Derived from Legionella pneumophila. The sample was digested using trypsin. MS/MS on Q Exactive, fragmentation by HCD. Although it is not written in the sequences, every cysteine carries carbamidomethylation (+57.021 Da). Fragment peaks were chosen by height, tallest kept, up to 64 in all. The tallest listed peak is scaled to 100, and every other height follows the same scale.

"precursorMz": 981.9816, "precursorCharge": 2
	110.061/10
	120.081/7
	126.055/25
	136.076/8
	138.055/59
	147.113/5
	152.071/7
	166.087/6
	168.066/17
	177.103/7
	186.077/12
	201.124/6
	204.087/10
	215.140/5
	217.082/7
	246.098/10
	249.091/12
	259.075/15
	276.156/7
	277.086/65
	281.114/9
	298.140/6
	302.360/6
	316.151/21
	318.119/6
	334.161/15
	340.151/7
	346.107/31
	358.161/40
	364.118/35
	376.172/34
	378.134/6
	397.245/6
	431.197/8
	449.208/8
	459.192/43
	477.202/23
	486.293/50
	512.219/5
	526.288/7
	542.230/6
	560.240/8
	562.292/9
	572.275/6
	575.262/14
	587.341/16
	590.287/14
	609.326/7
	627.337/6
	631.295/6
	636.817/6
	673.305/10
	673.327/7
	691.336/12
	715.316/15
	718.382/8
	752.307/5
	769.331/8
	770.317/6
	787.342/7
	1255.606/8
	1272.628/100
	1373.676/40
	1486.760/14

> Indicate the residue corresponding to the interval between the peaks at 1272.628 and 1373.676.
A residue mass of 101.048, that of threonine (T), matches the observed gap of 101.048.

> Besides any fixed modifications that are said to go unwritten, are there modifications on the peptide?
Yes. Mods: oxidation on M1.

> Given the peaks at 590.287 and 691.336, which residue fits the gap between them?
The gap amounts to 101.049; the matching residue is threonine (T) at residue mass 101.048.

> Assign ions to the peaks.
{"1272.628": "y11", "277.086": "b2", "486.293": "y4", "459.192": "b4-H2O", "1373.676": "y12", "364.118": "b3", "346.107": "b3-H2O", "477.202": "b4", "587.341": "y5", "259.075": "b2-H2O", "1486.760": "y13", "590.287": "b5", "691.336": "b6", "249.091": "a2", "562.292": "a5", "449.208": "a4", "718.382": "y6", "1255.606": "y11-NH3", "276.156": "y2", "526.288": "b5-CH4SO", "217.082": "int. ES", "673.327": "b6-H2O", "572.275": "b5-H2O", "627.337": "b6-CH4SO", "201.124": "int. SL", "636.817": "y11++", "147.113": "y1", "215.140": "int. LT"}

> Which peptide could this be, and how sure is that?
M[Oxidation]ESLLTPNNTQMTPLEK, 99%

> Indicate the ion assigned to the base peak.
m/z 1272.628 represents y11, namely the last 11 residues (PNNTQMTPLEK), charge 1+.

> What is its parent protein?
DNA-binding protein (C3928_07785, A0A2S6EZP5), residues 170 to 186 (not unique: other genes encoding it, 4).

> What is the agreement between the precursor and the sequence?
Theoretical m/z 981.9792; mass error +2.5 ppm.